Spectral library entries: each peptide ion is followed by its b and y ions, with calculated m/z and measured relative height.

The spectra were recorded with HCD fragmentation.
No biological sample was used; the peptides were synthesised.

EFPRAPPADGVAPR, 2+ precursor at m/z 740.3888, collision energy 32
mz 175.119 intensity 14 <y1>
mz 272.172 intensity 10 <y2>
mz 343.209 intensity 5 <y3>
mz 440.238 intensity 9 <y9 2+>
mz 499.299 intensity 100 <y5>
mz 519.754 intensity 6 <b10 2+>
mz 530.272 intensity 12 <b4>
mz 601.309 intensity 9 <b5>
mz 602.333 intensity 21 <y12 2+>
mz 614.326 intensity 4 <y6>
mz 675.867 intensity 59 <y13 2+>
mz 782.416 intensity 9 <y8>
mz 879.468 intensity 35 <y9>
mz 950.505 intensity 19 <y10>
mz 981.479 intensity 59 <b9>
mz 1038.500 intensity 6 <b10>
mz 1137.569 intensity 7 <b11>
mz 1208.606 intensity 11 <b12>

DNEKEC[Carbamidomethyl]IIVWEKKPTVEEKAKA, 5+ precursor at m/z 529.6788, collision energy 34
mz 218.150 intensity 27 <y2>
mz 230.077 intensity 28 <b2>
mz 273.666 intensity 5 <y5 2+>
mz 289.187 intensity 19 <y3>
mz 308.632 intensity 4 <b5 2+>
mz 338.187 intensity 2 <y6 2+>
mz 359.120 intensity 7 <b3>
mz 367.549 intensity 2 <y10 3+>
mz 387.721 intensity 3 <y7 2+>
mz 388.648 intensity 7 <b6 2+>
mz 410.247 intensity 5 <y11 3+>
mz 417.282 intensity 12 <y4>
mz 453.261 intensity 2 <y12 3+>
mz 486.772 intensity 29 <y9 2+>
mz 515.287 intensity 95 <y13 3+>
mz 546.325 intensity 14 <y5>
mz 548.310 intensity 100 <y14 3+>
mz 550.819 intensity 18 <y10 2+>
mz 586.005 intensity 53 <y15 3+>
mz 614.867 intensity 27 <y11 2+>
mz 616.257 intensity 12 <b5>
mz 623.700 intensity 7 <y16 3+>
mz 675.367 intensity 21 <y6>
mz 677.043 intensity 4 <y17 3+>
mz 679.388 intensity 34 <y12 2+>
mz 720.057 intensity 3 <y18 3+>
mz 772.428 intensity 74 <y13 2+>
mz 776.288 intensity 19 <b6>
mz 821.962 intensity 24 <y14 2+>
mz 875.483 intensity 4 <y8>
mz 878.504 intensity 5 <y15 2+>
mz 889.372 intensity 7 <b7>
mz 972.536 intensity 31 <y9>
mz 1100.631 intensity 4 <y10>

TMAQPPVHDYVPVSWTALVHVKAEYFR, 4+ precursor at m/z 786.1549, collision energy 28
mz 175.119 intensity 22 <y1>
mz 233.095 intensity 43 <b2>
mz 304.133 intensity 15 <b3>
mz 432.191 intensity 9 <b4>
mz 485.251 intensity 7 <y3>
mz 525.280 intensity 11 <y8 2+>
mz 614.293 intensity 5 <y4>
mz 631.356 intensity 4 <y10 2+>
mz 635.012 intensity 14 <y16 3+>
mz 666.875 intensity 8 <y11 2+>
mz 685.330 intensity 11 <y5>
mz 717.399 intensity 15 <y12 2+>
mz 725.365 intensity 8 <b7>
mz 806.418 intensity 4 <y20 3+>
mz 810.438 intensity 13 <y13 2+>
mz 813.425 intensity 19 <y6>
mz 853.954 intensity 28 <y14 2+>
mz 862.424 intensity 5 <b8>
mz 886.456 intensity 5 <b24 3+>
mz 903.489 intensity 10 <y15 2+>
mz 904.143 intensity 100 <y23 3+>
mz 912.494 intensity 16 <y7>
mz 952.015 intensity 44 <y16 2+>
mz 970.508 intensity 22 <y25 3+>
mz 1001.549 intensity 8 <y17 2+>
mz 1049.553 intensity 28 <y8>
mz 1083.081 intensity 5 <y18 2+>
mz 1148.621 intensity 9 <y9>
mz 1239.583 intensity 12 <b11>
mz 1261.705 intensity 7 <y10>
mz 1355.711 intensity 4 <y23 2+>